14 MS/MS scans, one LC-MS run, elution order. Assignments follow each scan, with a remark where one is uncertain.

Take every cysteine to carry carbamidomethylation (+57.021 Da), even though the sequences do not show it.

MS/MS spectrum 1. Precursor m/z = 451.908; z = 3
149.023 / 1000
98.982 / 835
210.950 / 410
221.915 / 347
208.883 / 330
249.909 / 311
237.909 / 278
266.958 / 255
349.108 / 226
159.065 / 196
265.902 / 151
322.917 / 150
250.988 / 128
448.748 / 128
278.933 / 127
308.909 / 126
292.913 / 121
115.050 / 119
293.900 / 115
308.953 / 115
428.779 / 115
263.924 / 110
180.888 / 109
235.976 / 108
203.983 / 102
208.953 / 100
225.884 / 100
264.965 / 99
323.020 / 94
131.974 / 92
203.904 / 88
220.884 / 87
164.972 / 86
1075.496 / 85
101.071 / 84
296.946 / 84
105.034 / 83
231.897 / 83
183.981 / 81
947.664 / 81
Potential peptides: unknown

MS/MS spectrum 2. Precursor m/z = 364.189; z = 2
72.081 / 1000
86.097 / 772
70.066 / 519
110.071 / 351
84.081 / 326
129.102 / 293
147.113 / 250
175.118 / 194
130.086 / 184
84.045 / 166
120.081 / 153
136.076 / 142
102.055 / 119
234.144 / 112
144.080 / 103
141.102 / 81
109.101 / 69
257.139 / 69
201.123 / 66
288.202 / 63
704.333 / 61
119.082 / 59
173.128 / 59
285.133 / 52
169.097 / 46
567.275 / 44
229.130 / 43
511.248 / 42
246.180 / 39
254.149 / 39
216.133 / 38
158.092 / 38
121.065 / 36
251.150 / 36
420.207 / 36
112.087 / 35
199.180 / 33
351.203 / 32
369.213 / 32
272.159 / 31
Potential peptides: unidentified

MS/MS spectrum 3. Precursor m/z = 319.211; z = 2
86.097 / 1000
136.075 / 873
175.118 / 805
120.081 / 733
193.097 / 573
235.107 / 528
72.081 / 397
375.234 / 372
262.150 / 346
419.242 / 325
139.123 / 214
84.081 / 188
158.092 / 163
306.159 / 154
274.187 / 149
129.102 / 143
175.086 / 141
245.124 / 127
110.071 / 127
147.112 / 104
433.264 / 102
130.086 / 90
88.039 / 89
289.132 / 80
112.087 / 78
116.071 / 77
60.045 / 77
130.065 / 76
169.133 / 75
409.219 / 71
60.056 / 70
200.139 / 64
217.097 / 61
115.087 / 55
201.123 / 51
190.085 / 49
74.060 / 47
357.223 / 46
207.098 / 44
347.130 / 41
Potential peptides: none found

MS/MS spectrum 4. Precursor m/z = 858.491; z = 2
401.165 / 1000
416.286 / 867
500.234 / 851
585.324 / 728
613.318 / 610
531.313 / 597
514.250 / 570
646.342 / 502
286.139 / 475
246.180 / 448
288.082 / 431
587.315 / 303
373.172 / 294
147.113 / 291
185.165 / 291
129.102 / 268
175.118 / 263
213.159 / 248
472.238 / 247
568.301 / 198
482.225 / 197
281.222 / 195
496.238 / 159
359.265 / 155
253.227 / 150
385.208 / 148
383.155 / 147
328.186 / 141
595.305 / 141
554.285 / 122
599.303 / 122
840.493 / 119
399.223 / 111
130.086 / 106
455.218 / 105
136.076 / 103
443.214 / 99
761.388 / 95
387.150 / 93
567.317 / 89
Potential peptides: not identified

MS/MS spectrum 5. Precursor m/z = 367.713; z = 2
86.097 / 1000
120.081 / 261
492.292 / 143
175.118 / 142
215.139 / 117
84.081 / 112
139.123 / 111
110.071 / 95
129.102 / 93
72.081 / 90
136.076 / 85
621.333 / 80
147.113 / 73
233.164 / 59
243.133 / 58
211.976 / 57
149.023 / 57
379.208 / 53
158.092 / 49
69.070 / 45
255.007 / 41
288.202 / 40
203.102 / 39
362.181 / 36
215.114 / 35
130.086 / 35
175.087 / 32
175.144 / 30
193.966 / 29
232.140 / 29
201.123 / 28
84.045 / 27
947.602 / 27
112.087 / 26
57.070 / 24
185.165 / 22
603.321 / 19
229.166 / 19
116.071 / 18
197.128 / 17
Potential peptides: no peptide assigned

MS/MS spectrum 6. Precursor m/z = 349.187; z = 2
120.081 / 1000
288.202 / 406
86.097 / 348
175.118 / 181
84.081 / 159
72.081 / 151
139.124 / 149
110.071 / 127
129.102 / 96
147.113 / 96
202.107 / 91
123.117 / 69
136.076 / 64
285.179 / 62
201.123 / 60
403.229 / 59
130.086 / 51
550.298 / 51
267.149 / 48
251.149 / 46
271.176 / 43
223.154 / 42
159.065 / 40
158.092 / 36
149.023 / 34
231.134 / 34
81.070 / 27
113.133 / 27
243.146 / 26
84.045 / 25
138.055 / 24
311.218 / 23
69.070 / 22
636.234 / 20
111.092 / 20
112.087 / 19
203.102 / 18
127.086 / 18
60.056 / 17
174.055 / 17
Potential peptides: unidentified

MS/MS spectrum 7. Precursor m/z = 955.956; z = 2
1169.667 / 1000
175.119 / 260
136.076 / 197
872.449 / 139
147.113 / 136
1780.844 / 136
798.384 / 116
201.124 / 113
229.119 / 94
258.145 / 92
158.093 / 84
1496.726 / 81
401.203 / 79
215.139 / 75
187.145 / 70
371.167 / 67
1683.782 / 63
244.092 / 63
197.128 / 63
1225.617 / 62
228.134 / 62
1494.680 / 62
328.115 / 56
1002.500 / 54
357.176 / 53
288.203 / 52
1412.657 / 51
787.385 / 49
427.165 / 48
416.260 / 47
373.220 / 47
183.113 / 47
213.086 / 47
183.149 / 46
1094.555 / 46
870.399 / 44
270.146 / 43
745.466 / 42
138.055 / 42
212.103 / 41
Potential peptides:
1. DIQMTQTTSSLSASLGDR - outside chance
Matched peaks:
y1-NH3: 158.093
y1: 175.119
a2: 201.124
b2: 229.119
b3: 357.176

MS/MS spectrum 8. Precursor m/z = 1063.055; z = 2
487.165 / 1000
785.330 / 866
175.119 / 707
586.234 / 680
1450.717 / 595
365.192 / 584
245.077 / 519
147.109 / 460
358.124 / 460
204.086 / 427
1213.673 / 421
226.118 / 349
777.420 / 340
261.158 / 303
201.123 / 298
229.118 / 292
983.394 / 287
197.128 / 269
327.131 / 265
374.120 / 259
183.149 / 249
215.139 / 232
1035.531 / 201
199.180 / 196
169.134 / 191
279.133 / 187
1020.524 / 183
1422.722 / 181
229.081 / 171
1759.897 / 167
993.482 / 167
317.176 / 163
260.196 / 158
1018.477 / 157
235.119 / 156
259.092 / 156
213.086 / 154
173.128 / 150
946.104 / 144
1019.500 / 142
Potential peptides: no confident match

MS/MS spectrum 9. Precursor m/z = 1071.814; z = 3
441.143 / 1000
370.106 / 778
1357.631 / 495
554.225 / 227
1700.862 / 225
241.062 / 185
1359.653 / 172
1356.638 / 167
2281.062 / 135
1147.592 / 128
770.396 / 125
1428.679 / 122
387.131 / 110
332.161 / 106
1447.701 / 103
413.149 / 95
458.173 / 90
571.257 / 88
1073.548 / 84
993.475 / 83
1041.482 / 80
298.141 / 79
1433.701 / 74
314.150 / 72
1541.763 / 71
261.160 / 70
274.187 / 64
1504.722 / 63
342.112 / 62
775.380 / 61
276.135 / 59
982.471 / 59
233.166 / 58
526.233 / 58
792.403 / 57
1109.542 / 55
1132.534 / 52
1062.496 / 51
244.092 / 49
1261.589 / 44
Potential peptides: unknown

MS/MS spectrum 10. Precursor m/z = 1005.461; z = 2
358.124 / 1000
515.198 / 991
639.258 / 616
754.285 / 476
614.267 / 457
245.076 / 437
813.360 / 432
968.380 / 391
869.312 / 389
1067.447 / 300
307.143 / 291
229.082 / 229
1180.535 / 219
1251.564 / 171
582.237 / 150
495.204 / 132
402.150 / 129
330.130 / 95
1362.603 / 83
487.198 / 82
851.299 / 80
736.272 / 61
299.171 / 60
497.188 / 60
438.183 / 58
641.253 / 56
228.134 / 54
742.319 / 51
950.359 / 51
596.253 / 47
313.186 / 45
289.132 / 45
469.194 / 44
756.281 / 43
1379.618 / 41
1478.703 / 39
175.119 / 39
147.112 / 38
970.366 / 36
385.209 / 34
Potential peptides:
1. MAEEDVAALVIDNGSGMCK - favoured
Matched peaks:
y1: 147.112
y2-H2O: 289.132
y2: 307.143
y3: 438.183
y4: 495.204
y5: 582.237
y6: 639.258
y7-NH3: 736.272
y8-NH3: 851.299

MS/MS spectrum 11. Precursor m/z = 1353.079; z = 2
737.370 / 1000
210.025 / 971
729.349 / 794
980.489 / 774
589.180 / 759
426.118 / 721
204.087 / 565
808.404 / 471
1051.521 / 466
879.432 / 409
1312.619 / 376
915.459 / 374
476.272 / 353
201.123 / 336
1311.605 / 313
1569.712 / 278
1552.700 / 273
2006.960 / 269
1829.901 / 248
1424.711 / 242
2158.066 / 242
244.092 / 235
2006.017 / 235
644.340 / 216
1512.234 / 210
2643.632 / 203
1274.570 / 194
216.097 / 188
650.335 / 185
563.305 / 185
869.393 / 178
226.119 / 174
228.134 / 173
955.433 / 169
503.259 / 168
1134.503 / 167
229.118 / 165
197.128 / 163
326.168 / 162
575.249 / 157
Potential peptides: not identified

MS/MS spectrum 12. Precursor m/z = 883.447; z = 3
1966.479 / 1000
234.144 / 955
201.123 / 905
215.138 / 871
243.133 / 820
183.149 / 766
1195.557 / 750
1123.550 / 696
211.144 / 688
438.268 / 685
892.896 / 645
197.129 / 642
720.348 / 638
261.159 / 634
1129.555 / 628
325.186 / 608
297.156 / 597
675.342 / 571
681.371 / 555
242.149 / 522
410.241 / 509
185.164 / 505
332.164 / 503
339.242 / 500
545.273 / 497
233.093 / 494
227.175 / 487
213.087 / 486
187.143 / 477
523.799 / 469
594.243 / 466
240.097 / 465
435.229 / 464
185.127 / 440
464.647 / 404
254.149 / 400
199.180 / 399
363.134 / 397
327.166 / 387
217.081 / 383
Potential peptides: no peptide assigned

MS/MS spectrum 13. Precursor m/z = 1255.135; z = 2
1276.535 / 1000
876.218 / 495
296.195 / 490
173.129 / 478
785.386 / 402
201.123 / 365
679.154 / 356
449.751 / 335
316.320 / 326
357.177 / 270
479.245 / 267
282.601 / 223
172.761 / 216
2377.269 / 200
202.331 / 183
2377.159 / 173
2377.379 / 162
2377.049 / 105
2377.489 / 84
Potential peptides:
1. VPVVICSGTGRAADILDMAFNFR - uncertain
Matched peaks:
b3: 296.195
y6: 785.386

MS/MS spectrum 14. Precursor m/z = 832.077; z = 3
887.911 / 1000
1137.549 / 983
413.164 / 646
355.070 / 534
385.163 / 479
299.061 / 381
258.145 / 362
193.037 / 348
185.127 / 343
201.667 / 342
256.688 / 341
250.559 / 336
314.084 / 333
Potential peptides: no reliable match

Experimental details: This one is from Schistosoma mansoni. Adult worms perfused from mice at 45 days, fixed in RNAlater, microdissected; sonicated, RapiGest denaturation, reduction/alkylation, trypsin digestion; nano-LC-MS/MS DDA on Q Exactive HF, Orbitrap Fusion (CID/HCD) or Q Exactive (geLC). The sample: material: male head; time: adult, 45 days after mouse infection; sex: male. Proteolysis was carried out with trypsin.